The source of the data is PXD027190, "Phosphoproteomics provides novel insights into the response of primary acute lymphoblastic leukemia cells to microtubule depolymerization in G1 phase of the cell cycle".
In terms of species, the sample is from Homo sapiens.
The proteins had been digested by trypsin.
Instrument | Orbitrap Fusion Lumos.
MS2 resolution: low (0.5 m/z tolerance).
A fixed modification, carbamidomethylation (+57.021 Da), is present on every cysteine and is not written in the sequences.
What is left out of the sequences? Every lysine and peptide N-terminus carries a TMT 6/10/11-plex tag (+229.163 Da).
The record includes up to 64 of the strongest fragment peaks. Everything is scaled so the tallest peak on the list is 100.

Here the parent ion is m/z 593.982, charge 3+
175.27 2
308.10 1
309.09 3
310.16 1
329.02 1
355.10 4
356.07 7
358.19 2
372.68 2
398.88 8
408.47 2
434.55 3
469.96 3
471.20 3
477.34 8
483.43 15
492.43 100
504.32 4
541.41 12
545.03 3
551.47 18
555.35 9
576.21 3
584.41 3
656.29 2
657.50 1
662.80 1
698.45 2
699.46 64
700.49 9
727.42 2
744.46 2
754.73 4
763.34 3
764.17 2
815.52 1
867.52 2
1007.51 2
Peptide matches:
  QILDPAAS[Phospho]VTGSRR (weak)
  QILDPAASVTGS[Phospho]RR (very weak)
  QILDPAASVT[Phospho]GSRR (very weak)
Protein match: Proliferation marker protein Ki-67 (MKI67, P46013); Residues: 2531-2544; Organism: Homo sapiens
Explained peaks (top candidate):
- 492.43: y10-H3PO4++ or y9++
- 699.46: b4+
- 541.41: y10++
- 700.49: b4+ 13C
- 754.73: b13-H3PO4++
- 504.32: b8-H3PO4++
- 584.41: b3+
- 576.21: y5+
- 469.96: b7++
- 408.47: y8-H3PO4++
- 358.19: b1+
- 867.52: b6+
- 1007.51: b8-H3PO4+
- 744.46: y7-H3PO4+
- 815.52: y8-H3PO4+